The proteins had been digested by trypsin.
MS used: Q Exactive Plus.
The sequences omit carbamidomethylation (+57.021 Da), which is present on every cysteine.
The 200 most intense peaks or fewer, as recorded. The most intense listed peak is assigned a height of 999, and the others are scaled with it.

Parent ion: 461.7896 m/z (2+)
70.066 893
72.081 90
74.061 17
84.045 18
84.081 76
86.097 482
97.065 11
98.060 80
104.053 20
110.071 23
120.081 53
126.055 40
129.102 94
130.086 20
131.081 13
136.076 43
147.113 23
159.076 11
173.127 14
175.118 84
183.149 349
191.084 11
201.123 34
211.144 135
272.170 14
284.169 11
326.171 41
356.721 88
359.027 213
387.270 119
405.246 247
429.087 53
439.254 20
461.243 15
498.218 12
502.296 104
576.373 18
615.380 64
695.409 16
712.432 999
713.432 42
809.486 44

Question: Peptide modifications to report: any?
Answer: No reportable modification.

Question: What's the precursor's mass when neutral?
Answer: That works out to 921.565 Da: (m/z − 1.00728) × 2.

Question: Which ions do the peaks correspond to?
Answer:
175.118	y1
387.270	y3
502.296	y4
615.380	y5
712.432	y6
356.721	y6^2+
809.486	y7
405.246	y7^2+
211.144	b2
695.409	y6-17
183.149	a2
326.171	PID internal
439.254	PIDL internal
70.066	P immonium
72.081	V immonium
86.097	L/I immonium
713.432	y6 iso1

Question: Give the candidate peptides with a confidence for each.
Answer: {"LPPIDLVR": "99%"}

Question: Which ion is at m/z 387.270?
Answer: That's y3 at m/z 387.270, in other words the last 3 residues (LVR), charge 1+.

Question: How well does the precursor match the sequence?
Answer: We calculate m/z 461.7897, so the error is -0.1 ppm.